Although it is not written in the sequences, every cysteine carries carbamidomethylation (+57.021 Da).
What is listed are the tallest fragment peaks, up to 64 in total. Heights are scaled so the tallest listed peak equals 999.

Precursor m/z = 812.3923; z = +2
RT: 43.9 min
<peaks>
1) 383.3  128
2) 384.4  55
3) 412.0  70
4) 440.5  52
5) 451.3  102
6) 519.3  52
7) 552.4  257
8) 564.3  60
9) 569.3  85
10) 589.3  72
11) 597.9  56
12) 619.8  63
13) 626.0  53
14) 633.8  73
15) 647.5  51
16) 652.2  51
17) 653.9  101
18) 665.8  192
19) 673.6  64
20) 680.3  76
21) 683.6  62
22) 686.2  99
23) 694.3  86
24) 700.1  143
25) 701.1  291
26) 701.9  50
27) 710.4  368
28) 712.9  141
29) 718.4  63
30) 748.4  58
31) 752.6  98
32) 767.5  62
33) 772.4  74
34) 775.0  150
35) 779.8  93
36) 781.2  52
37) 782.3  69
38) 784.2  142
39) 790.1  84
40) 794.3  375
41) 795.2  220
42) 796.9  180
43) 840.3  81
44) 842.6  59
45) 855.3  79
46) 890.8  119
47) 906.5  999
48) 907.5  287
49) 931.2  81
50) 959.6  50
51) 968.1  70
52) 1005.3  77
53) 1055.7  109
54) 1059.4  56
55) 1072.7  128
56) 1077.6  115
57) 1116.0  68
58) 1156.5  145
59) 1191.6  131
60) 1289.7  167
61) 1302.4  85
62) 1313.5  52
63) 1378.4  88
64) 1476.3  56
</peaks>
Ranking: {"GFIDNGNPGSITFER": 0.99}
Mods: none
Formula: C71H106N20O24
Bond coverage: 10 of 14
Measured neutral mass: 1622.770 Da
Stretches of unproven order: G6-N7, P8-G9, F13-R15
Ions assigned:
| m/z | ion |
|---|---|
| 451.3 | y3 |
| 519.3 | a5 |
| 552.4 | y4 |
| 647.5 | y5-H2O |
| 653.9 | y12^2 |
| 710.4 | y13^2 |
| 718.4 | b7 |
| 752.6 | y6 |
| 775.0 | y14-H2O^2 |
| 784.2 | y14^2 |
| 855.3 | b9-NH3 |
| 906.5 | y8 |
| 907.5 | y8 isotope |
| 959.6 | b10 |
| 1055.7 | b11-NH3 |
| 1072.7 | b11 |
| 1077.6 | y10 |
| 1156.5 | b12-NH3 |
| 1191.6 | y11 |

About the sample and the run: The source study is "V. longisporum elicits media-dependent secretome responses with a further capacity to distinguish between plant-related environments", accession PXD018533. Sample species: Verticillium longisporum. The study compares the secreted proteins (exoproteome) of the vascular plant pathogen Verticillium longisporum grown in different media, including non-plant media, pectin-rich simulated xylem medium and xylem sap extracted from Brassica napus. Pre-grown mycelium was shifted into each medium for four days, and supernatant proteins were analysed by gel-based label-free LC-MS/MS. The sample: strain: Vl43; material: culture supernatant (exoproteome); medium: simulated xylem medium; time: 4 days in test medium after 4 days pre-culture. Digest: trypsin. Instrument = LTQ Orbitrap Velos; fragmentation = CID. Fragments were measured at unit resolution, so match them within 0.5 m/z.